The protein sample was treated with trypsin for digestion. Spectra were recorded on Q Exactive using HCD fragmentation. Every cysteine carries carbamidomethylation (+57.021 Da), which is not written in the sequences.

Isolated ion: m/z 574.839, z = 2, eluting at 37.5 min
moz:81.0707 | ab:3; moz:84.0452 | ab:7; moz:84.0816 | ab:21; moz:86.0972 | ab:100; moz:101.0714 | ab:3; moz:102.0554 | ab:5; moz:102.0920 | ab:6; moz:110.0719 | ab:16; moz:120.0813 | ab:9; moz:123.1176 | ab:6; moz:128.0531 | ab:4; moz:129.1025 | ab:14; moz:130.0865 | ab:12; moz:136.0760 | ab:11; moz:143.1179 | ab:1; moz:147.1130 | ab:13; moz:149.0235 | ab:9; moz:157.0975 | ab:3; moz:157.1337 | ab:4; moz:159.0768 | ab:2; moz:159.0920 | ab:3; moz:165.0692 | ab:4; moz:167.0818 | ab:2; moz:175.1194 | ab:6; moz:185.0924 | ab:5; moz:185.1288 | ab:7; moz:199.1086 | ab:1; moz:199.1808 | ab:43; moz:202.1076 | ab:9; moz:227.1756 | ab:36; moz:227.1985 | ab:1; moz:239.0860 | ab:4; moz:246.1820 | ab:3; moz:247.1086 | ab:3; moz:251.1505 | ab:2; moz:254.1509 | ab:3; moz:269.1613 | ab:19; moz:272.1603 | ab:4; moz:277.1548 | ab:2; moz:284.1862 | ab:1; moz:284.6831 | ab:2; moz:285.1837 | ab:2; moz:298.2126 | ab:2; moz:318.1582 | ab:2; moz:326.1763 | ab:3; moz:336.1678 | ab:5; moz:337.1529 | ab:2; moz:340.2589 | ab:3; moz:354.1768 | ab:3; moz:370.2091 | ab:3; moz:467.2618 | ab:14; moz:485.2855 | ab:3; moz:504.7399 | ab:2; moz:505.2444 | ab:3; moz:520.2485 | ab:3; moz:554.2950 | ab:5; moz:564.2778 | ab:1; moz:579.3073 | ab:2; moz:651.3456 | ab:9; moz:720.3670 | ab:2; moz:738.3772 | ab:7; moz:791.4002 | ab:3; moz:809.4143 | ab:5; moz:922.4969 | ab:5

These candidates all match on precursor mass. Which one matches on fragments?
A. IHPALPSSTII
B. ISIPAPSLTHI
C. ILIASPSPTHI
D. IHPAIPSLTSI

Chosen: C (ILIASPSPTHI). Counting the matched b and y ions gives 1 for A, 2 for B, 11 for C and 1 for D.

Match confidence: 0.99
Ions assigned:
- immonium L/I, 86.0972
- a2, 199.1808
- b2, 227.1756
- y2, 269.1613
- immonium H, 110.0719
- y4, 467.2618
- y6, 651.3456
- int. IA, 185.1288
- y7, 738.3772
- int. PTH, 336.1678
- int. SP, 185.0924
- y8, 809.4143
- y5, 554.2950
- y9, 922.4969
- int. IA-CO, 157.1337
- int. IAS, 272.1603
- b3, 340.2589
- int. SP-CO, 157.0975
- y8-H2O, 791.4002
- y6++, 326.1763
- int. IAS-H2O, 254.1509
- y3, 370.2091
- int. PSPTH, 520.2485
- int. SP-H2O, 167.0818
- int. AS, 159.0768
- y7-H2O, 720.3670
- int. LIA, 298.2126
- int. PTH-H2O, 318.1582
- y2-H2O, 251.1505
- int. PT, 199.1086